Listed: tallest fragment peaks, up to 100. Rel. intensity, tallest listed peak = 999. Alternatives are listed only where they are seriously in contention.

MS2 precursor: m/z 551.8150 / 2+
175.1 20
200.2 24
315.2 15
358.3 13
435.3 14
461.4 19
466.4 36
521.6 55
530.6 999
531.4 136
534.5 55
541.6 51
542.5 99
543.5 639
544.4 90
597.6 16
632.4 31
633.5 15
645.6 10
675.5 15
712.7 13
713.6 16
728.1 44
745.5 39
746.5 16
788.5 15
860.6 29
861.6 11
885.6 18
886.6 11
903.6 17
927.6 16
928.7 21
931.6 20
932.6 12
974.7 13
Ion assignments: {"175.1": "y1 +R", "200.2": "b2 +KA", "928.7": "b8"}
Likeliest peptide: KADIDLTK[Carbamyl]R
Estimated probability: 85%
Elemental formula: C46H83N15O16
Mass error: +1.1 ppm
Cleavages seen: 2 of 8
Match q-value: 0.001
Measured neutral mass: 1101.615 Da
Order not shown by the fragments: K1-A2, D3-K8

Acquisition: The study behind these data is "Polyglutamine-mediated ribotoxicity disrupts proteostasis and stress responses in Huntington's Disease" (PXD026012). The study's record names Homo sapiens and Mus musculus. Sample details: method: CID, ion trap MS/MS peak list (MaxQuant). The digest was prepared with trypsin. Low-resolution MS/MS; allow 0.5 m/z on fragment masses.